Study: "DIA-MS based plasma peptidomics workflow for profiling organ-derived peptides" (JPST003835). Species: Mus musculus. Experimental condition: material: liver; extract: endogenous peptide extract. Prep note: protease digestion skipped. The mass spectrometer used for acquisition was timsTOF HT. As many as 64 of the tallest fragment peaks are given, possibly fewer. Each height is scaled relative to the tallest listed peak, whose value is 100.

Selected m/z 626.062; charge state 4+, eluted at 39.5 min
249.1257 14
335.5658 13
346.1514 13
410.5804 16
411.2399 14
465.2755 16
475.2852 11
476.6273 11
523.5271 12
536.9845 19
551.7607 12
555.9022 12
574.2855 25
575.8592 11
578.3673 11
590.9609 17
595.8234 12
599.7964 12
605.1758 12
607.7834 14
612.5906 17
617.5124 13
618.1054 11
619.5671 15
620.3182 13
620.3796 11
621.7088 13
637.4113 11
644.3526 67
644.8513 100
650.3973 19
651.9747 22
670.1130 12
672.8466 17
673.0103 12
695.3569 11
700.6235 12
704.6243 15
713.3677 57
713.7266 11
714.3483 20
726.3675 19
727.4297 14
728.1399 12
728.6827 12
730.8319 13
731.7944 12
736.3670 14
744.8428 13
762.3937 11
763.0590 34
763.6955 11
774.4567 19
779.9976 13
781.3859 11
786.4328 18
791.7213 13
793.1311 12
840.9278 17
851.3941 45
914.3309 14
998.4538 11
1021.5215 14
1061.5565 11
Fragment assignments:
- 574.2855: y5
- 786.4328: y7
- 595.8234: y10(2+)
- 644.3526: y11(2+)
- 713.3677: y18(3+)
- 762.3937: y19(3+)
- 607.7834: b10(2+)
- 644.8513: y11(2+)+i
Proposed peptide: DTFPTFKFDDPKFEVIDKPQS (good)
Mods: none
Elemental formula: C117H169N25O36
Calculated mass: 2500.2162 Da
Bond coverage: 6 of 20
Species: Mus musculus
Measured neutral mass: 2500.219 Da